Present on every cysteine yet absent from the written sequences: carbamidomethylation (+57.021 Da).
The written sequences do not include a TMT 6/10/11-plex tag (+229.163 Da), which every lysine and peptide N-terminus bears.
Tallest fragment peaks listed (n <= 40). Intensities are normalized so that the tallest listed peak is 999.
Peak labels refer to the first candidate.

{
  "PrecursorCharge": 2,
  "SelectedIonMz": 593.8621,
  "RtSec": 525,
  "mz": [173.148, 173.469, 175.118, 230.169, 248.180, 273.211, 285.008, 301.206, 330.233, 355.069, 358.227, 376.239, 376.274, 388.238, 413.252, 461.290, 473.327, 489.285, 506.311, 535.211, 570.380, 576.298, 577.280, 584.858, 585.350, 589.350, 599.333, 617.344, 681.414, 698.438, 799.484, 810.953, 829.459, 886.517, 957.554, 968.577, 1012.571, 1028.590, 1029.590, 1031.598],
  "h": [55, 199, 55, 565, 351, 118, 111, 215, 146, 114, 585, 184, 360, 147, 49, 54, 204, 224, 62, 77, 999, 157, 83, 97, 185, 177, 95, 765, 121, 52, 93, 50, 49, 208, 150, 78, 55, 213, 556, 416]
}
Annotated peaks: 376.274 -> y1, 473.327 -> y2, 570.380 -> y3, 698.438 -> y4, 799.484 -> y5, 886.517 -> y6, 301.206 -> b1, 388.238 -> b2, 489.285 -> b3, 617.344 -> b4, 681.414 -> y4-NH3, 599.333 -> b4-H2O, 273.211 -> a1, 461.290 -> a3, 589.350 -> a4, 584.858 -> precursor-H2O++, 585.350 -> precursor-NH3++, 230.169 -> whole tag
Ranking:
1) ASTQPPK (almost certain, 99%)
Calculated mass: 1185.7123 Da
Precursor mass error: -2.2 ppm
Cleavages seen: 6 of 6
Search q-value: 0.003
From protein: Aminopeptidase-like protein (CTHT_0065300, G0SG74)
Protein positions: 254-260

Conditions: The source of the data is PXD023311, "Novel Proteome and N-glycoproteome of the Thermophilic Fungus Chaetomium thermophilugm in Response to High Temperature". Biological source: Thermochaetoides thermophila. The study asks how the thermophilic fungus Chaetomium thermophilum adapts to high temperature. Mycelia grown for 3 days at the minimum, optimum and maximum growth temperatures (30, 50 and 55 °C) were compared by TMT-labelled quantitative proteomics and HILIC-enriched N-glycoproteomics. Sample conditions: strain: CGMCC 3.17990; material: mycelium; medium: CCM medium; time: 3 days growth; temperature: 30, 50 and 55 °C mixed in one TMT set; fraction: 9. The digest was prepared with trypsin. Instrument = Q Exactive Plus; fragmentation = HCD.